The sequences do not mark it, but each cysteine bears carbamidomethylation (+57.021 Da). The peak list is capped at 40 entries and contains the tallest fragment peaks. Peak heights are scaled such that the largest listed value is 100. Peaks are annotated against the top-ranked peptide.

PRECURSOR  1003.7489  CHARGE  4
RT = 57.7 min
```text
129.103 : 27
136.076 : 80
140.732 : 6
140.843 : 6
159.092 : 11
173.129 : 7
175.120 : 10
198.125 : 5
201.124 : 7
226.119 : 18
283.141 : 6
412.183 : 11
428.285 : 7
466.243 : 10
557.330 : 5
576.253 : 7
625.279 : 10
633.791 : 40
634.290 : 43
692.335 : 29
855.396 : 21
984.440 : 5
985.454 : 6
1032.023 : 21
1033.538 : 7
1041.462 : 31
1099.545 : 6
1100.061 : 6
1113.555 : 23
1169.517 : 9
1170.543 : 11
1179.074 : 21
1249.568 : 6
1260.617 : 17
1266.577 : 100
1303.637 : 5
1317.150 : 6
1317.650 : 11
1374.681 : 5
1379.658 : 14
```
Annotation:
| m/z | ion |
|---|---|
| 175.120 | y(1) +R |
| 466.243 | y(3) +YQ |
| 692.335 | y(5) +PE |
| 855.396 | y(6) +Y |
| 984.440 | y(7) +E |
| 1041.462 | y(8) +G |
| 1169.517 | y(9) +Q |
| 1266.577 | y(10) +P |
| 633.791 | y(10)^2 |
| 1379.658 | y(11) +L |
| 201.124 | b(2) +SI |
| 428.285 | b(4) +KV |
| 557.330 | b(5) +E |
| 1032.023 | b(19)^2 |
| 1113.555 | b(20)^2 +Y |
| 1179.074 | b(21)^2 +M |
| 1260.617 | b(22)^2 +Y |
| 1317.150 | b(23)^2 +I |
| 576.253 | y(9)-18^2 |
| 1249.568 | y(10)-17 |
| 625.279 | y(10)-17^2 |
| 1170.543 | b(21)-17^2 |
| 173.129 | a(2) |
| 198.125 | PQ-28 internal |
| 226.119 | PQ internal |
| 283.141 | PQG internal |
| 412.183 | PQGE internal |
| 136.076 | Y immonium |
| 159.092 | W immonium |
| 634.290 | y(10)^2 iso1 |
| 1317.650 | b(23)^2 iso1 |
First choice: SIKVEGGTWAVYERPNFAGYMYILPQGEYPEYQR
Confidence: probable
PTMs: none; Error: +9.0 ppm; Intensity explained: 89%; Backbone bonds with an ion: 16 of 33; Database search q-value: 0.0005; Peptide ends: one end was not made by the enzyme

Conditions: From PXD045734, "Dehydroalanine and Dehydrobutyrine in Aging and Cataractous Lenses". This one is from Homo sapiens. Conditions of this sample: material: lens fiber cells; extract: urea-insoluble fraction; lens region: inner nucleus. Proteolysis was carried out with trypsin. Run on Q Exactive, fragmented with HCD.